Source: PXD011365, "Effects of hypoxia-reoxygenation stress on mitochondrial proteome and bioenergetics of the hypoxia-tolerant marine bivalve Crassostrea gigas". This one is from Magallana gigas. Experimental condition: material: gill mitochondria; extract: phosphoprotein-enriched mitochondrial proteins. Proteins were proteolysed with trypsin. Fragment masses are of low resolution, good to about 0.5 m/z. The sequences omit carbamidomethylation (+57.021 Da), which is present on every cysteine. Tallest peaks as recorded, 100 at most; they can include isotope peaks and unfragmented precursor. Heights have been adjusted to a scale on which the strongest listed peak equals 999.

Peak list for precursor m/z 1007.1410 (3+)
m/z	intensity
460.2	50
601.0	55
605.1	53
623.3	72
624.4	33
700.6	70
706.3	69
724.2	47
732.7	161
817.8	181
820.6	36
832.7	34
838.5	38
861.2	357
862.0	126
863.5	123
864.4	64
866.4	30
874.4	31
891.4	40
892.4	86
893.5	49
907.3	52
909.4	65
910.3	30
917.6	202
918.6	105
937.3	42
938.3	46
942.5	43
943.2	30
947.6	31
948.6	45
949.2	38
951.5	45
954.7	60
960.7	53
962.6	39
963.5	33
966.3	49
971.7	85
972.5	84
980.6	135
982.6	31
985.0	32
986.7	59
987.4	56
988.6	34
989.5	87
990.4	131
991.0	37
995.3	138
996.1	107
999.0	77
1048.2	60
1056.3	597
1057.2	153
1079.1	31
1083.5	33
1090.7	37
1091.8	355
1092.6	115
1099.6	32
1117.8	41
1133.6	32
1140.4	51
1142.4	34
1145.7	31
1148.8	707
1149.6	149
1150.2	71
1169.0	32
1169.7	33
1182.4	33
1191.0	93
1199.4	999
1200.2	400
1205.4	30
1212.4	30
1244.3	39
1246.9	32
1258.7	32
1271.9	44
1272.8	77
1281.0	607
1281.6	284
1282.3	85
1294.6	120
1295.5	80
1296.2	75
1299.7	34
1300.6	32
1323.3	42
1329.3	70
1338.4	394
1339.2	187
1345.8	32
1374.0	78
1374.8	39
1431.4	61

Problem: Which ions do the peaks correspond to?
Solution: y8 863.5, y9 962.6, y10 1090.7, y13(2+) 732.7, y15(2+) 817.8, y16(2+) 861.2, y17(2+) 917.6, y19(2+) 1056.3, y20(2+) 1091.8, y21(2+) 1148.8, y22(2+) 1199.4, y23(2+) 1281.0, y24(2+) 1338.4, b5 460.2, b6 623.3, b7 724.2, b8 838.5, b9 909.4, b7-H2O 706.3, b9-H2O 891.4, b12-H2O 1281.6, b6+i 624.4, y8+i 864.4, b9+i 910.3

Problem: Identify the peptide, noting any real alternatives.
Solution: GTDADYTNANYISGLDEEKVYIASQGPK [confident]

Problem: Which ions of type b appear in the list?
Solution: b5, b6, b7, b8 and b9.

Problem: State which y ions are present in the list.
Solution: y8, y9, y10, y13, y15, y16, y17, y19, y20, y21, y22, y23 and y24.

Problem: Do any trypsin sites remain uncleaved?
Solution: 1 found, after K19.